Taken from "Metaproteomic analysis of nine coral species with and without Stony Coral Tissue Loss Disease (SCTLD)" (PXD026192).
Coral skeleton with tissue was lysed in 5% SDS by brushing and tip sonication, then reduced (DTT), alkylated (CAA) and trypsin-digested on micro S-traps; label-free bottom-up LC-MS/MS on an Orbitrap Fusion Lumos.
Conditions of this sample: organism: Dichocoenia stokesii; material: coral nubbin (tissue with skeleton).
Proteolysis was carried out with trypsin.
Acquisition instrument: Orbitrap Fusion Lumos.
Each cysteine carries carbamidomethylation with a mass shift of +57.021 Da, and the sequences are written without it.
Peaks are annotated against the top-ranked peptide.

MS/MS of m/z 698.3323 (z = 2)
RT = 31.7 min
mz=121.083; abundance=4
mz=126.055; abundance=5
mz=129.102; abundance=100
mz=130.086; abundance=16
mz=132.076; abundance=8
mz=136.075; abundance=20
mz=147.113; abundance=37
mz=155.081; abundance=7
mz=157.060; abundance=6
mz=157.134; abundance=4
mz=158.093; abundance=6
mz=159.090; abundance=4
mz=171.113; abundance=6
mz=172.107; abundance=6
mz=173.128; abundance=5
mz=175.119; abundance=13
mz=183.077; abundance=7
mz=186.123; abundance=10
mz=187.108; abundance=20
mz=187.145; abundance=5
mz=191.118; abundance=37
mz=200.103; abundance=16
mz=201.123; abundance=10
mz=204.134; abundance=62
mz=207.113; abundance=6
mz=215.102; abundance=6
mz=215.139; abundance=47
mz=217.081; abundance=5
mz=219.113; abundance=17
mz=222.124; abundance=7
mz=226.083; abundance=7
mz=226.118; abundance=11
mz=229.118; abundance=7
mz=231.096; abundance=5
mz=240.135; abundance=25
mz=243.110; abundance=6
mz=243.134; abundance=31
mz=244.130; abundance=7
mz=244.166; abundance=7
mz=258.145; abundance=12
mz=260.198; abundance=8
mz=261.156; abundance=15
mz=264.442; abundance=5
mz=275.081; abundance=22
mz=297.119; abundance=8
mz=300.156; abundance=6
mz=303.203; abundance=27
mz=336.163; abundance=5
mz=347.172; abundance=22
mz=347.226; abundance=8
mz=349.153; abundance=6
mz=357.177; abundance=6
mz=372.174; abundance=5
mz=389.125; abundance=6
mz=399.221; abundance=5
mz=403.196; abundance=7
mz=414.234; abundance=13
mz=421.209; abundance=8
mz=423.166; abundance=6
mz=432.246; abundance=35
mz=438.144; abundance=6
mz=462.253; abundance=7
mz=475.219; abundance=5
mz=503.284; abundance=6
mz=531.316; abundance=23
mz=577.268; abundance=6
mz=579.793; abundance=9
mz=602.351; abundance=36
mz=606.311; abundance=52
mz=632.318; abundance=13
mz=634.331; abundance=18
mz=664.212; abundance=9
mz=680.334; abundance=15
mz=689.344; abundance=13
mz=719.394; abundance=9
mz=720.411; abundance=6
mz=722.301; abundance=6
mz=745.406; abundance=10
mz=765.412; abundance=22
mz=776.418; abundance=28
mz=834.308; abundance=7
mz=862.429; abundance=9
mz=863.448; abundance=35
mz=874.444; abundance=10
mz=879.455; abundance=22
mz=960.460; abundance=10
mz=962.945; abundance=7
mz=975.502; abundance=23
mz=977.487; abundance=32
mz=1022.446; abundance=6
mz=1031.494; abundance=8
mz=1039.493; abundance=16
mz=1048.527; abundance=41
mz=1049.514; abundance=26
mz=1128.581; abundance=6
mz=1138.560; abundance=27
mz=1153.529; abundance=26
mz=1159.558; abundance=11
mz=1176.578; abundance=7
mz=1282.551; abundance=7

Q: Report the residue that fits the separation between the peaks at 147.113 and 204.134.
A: The residue matching the gap of 57.021 is glycine (G), residue mass 57.021.

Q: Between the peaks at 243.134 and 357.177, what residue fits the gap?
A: Measured gap 114.043 versus residue mass 114.043: a match to asparagine (N).

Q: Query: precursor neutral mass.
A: The m/z less the proton mass (1.00728), all multiplied by 2, is 1394.650 Da.

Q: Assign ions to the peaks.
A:
mz,ion
147.113,y1
204.134,y2
432.246,y4
531.316,y5
602.351,y6
765.412,y7
879.455,y8
1039.493,y9
1153.529,y10
577.268,y10^2+
243.134,b2
357.177,b3
129.102,y1-H2O
130.086,y1-NH3
186.123,y2-H2O
187.108,y2-NH3
414.234,y4-H2O
862.429,y8-NH3
215.139,a2
349.153,int(NYA)
389.125,int(NCN)
399.221,int(AVDL)
438.144,int(CNY)
136.075,imm Y

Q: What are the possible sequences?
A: LENCNYAVDLGK
Probability: 0.99